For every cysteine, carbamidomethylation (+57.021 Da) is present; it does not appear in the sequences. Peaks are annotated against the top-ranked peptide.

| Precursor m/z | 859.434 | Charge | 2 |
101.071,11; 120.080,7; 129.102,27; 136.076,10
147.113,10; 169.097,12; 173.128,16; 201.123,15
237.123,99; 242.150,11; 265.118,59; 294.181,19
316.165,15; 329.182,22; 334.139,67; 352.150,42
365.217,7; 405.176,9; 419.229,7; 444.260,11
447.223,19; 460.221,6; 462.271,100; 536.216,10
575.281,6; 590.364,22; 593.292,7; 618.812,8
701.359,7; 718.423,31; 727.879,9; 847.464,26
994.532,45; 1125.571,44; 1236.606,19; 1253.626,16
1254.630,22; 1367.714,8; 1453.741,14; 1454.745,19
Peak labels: y1 +K = 147.113, y2 +F = 294.181, y3 +A = 365.217, y4 +P = 462.271, y5 +K = 590.364, y7 +GA = 718.423, y8 +E = 847.464, y9 +F = 994.532, y10 +M = 1125.571, y11 +Q = 1253.626, y13 +SL = 1453.741, b2 +TY = 265.118, b3 +S = 352.150, b5 +LQ = 593.292, y1-H2O = 129.102, y4-H2O = 444.260, y11-NH3 = 1236.606, y11-NH3^2 = 618.812, b3-H2O = 334.139, b4-H2O = 447.223, b5-H2O = 575.281, a2 = 237.123, int PA = 169.097, int SL-CO = 173.128, int SL = 201.123, int LQ = 242.150, int PAF = 316.165, int SLQ = 329.182, int FEGA = 405.176, int SLQM = 460.221, int QMFE = 536.216, Imm-Q = 101.071, Imm-F = 120.080, Imm-Y = 136.076, y11+i = 1254.630, y13+i = 1454.745
Interpretation: TYSLQMFEGAKPAFK
Confidence: near certain, 99%
PTMs: none | Elemental formula: C80H120N18O22S | Matched intensity: 97% | Bond coverage: 12 of 14 | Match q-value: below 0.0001

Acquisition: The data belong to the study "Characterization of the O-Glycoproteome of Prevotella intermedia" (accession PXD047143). In terms of species, the sample is from Prevotella intermedia ATCC 25611 = DSM 20706. Sample details: strain: ATCC 25611. Protein digestion was performed with trypsin. The spectra were recorded on Orbitrap Fusion Lumos.